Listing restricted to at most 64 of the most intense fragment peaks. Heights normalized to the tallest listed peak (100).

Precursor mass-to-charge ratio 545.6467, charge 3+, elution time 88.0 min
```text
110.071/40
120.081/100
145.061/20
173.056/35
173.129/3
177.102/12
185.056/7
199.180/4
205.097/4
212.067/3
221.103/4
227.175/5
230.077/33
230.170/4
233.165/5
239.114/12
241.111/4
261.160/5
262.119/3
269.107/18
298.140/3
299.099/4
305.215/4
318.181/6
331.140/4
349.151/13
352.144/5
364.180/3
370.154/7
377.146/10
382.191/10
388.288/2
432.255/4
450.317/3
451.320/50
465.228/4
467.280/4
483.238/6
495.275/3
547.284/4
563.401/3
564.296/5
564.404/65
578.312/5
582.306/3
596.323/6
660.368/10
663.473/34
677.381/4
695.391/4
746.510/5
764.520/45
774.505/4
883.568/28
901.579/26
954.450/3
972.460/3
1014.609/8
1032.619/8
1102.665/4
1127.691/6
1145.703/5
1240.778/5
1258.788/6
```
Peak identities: imm. F (120.081), y2+ (564.404), y1+ (451.320), y4+ (764.520), imm. H (110.071), b2+ (173.056), y3+ (663.473), b3+ (230.077), y5-H2O+ (883.568), y5+ (901.579), a2+ (145.061), internal-MH (269.107), a4+ (349.151), internal-GF-CO (177.102), internal-HT (239.114), internal-LMH (382.191), b4+ (377.146), y6-H2O+ (1014.609), y6+ (1032.619), internal-MHT (370.154), y8+ (1258.788), y7-H2O+ (1127.691), internal-LMHT (483.238), internal-GFL (318.181), y4-H2O+ (746.510), internal-FL-CO (233.165), internal-MHT-H2O (352.144), internal-FL (261.160), internal-LL (227.175), y7+ (1145.703), y8-H2O+ (1240.778), internal-LL-CO (199.180), internal-MH-CO (241.111), internal-HT-H2O (221.103), internal-GF (205.097), cleaved tag (305.215), internal-GGF (262.119), b3-H2O+ (212.067), internal-LLMH (495.275), b9-H2O+ (954.450), b9+ (972.460)
Plausible peptides:
- DGGFLLMHTVLK[+304.2071]	almost certain
PTMs: a TMTpro tag on K12
Formula: C69[13C]7H124N16[15N]2O19S
Share of listed intensity explained: 87%
Source protein: Fatty acid synthase (Fasn, P12785)
Location: 1333-1344
Organism: Rattus norvegicus

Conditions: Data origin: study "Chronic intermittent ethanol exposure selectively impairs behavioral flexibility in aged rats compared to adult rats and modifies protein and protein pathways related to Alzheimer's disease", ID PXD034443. Species: Rattus norvegicus. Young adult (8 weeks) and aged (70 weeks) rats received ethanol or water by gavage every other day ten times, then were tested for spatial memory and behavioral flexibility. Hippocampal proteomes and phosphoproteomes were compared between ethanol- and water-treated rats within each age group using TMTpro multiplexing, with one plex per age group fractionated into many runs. The proteins underwent trypsin digestion. For these measurements the instrument was Q Exactive HF.